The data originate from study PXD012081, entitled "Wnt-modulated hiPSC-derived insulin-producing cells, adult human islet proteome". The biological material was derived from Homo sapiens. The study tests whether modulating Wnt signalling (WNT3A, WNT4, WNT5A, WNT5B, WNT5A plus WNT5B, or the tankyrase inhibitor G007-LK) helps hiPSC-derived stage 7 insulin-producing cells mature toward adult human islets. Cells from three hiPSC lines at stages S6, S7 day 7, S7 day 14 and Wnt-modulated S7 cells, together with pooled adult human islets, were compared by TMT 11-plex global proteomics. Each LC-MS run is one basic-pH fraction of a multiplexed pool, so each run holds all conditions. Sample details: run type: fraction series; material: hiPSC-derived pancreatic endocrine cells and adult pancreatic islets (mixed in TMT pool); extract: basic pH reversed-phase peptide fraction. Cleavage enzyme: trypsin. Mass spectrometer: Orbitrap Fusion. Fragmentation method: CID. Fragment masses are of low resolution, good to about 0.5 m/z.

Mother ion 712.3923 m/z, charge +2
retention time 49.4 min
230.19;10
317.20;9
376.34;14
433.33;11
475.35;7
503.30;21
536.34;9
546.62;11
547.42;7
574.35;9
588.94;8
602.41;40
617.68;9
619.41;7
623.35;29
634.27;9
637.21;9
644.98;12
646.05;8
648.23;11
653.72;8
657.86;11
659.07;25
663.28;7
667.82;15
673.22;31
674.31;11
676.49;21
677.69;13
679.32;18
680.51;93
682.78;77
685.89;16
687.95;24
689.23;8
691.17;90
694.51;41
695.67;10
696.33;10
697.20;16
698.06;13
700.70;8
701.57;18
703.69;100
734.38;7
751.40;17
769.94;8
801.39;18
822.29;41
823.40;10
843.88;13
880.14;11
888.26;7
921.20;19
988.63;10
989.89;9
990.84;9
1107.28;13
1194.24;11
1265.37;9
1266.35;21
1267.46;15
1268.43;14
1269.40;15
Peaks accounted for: 317.20 b1; 376.34 y1; 475.35 a2; 503.30 b2; 536.34 y2; 574.35 a3; 602.41 b3; 623.35 y3; 673.22 b4; 674.31 b4 13C; 703.69 precursor-H2O^2; 734.38 y4-NH3; 751.40 y4; 801.39 b5; 822.29 y5; 823.40 y5 13C; 888.26 b6
Proposed sequence: (tmt)-SWVAQSC(cam)K(tmt)
How sure: 0.99
Chemical formula: C57[13C]8H104N14[15N]2O17S; Monoisotopic mass: 1422.7695 Da; Precursor mass error: +0.4 ppm; Intensity explained: 32%; Bond coverage: 7 of 7; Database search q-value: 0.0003; Species: Homo sapiens; Measured neutral mass: 1422.770 Da